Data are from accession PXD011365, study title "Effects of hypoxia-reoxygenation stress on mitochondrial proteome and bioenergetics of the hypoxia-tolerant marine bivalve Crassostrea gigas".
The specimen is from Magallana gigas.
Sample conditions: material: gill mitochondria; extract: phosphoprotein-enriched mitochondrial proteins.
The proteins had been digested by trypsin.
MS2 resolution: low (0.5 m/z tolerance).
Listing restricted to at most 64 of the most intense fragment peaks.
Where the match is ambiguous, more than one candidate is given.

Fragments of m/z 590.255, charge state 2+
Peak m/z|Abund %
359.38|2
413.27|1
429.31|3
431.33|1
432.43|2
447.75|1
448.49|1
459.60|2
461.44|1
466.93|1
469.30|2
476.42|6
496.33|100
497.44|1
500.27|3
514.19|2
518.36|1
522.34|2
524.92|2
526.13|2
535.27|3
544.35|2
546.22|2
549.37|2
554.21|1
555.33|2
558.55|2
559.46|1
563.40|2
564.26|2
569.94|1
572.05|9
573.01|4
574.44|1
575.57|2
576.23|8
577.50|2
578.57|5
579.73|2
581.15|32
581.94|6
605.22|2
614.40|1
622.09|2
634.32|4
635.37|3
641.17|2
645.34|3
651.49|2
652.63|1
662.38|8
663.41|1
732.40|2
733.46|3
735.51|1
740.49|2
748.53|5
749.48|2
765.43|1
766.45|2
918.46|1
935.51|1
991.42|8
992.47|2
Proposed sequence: GMPEMVSGEDK 0.99
Modified residues: none; Chemical formula: C47H78N12O19S2; Matched intensity: 52%; Bond coverage: 3 of 10; Measured neutral mass: 1178.495 Da; Order not shown by the fragments: G1-M2, P3-M5, S7-K11
Identified fragments: y9^2 = 496.33, y5 = 535.27, parent-H2O^2 = 581.15, y6 = 634.32, b6 = 645.34, y9 = 991.42, y9 13C = 992.47